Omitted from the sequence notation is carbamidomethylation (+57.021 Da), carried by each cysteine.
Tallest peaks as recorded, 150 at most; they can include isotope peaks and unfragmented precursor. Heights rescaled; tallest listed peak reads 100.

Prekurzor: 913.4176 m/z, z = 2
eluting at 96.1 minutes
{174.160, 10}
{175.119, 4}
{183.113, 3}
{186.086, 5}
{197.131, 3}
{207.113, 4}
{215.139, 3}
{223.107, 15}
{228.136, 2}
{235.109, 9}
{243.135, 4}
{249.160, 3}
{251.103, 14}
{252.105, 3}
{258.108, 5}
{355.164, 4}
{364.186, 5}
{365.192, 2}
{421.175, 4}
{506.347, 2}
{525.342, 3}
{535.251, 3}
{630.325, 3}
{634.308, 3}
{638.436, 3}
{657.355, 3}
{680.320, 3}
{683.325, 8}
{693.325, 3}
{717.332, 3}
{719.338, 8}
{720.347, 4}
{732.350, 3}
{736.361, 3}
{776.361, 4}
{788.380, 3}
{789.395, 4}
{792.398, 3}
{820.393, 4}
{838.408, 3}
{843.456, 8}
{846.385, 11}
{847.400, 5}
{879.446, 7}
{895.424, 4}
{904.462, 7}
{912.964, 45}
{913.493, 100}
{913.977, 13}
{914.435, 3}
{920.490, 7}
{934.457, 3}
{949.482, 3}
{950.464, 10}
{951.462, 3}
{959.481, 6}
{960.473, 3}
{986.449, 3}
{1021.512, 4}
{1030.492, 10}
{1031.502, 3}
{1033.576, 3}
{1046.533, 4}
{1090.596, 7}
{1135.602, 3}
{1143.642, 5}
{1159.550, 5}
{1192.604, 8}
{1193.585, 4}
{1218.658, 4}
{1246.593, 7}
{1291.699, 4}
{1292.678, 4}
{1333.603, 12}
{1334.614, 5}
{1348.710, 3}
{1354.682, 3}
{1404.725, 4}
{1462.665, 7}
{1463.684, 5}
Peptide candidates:
1. SYLESSEALYNQYMK, probability 99%
PTMs: none
Formula: C81H120N18O28S
Intensity explained: 22%
Peak assignments:
* 683.325 = y5
* 846.385 = y6
* 959.481 = y7
* 1030.492 = y8
* 1159.550 = y9
* 1246.593 = y10
* 1333.603 = y11
* 1462.665 = y12
* 788.380 = y13++
* 251.103 = b2
* 364.186 = b3
* 223.107 = a2
* 252.105 = b2 iso1
* 365.192 = b3 iso1
* 1031.502 = y8 iso1
* 1334.614 = y11 iso1

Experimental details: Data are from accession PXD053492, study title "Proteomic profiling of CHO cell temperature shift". Sample species: Cricetulus griseus. The sample: strain: CHO-K1 (monoclonal antibody producing); material: cells; medium: SFM-II; treatment: 37 °C (no shift). Enzyme: trypsin. Instrument and fragmentation method: Orbitrap Eclipse, HCD.